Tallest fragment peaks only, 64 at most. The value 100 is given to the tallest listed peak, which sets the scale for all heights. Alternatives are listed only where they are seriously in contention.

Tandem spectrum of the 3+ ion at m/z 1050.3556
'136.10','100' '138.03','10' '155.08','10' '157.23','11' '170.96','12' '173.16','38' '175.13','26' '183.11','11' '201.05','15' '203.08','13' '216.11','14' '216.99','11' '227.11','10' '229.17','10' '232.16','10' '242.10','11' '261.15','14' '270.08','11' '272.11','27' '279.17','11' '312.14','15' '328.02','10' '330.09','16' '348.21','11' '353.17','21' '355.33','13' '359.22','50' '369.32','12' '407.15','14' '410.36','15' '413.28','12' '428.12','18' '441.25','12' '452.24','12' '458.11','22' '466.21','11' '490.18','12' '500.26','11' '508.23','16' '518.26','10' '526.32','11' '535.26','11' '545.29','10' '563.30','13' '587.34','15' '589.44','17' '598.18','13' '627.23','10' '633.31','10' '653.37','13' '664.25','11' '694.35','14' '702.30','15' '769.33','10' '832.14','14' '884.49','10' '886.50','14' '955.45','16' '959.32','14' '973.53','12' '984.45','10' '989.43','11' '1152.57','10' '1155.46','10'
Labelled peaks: Imm-Y 136.10; y1 175.13; b2-H3PO4 183.11; b3-H3PO4 270.08; y2 272.11; y3 359.22; y4-NH3 441.25; y4 458.11; y5 587.34; y6 702.30; y13++ 769.33; y8 984.45
Best match: S(ph)ISQS(ph)STDS(ph)YSSAASYTDSS(ph)DDEVSPR, 0.15; S(ph)ISQSS(ph)TDS(ph)YSSAASYTDSS(ph)DDEVSPR, 0.15; S(ph)ISQSST(ph)DS(ph)YSSAASYTDSS(ph)DDEVSPR, 0.10; S(ph)ISQSSTDS(ph)YSS(ph)AASYTDSS(ph)DDEVSPR, 0.05; other, 0.55
Observed mass: 3148.045 Da

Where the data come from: Organism: Mus musculus. MS/MS acquired on Orbitrap Fusion Lumos. The fragment scans are low resolution (about ±0.5 m/z).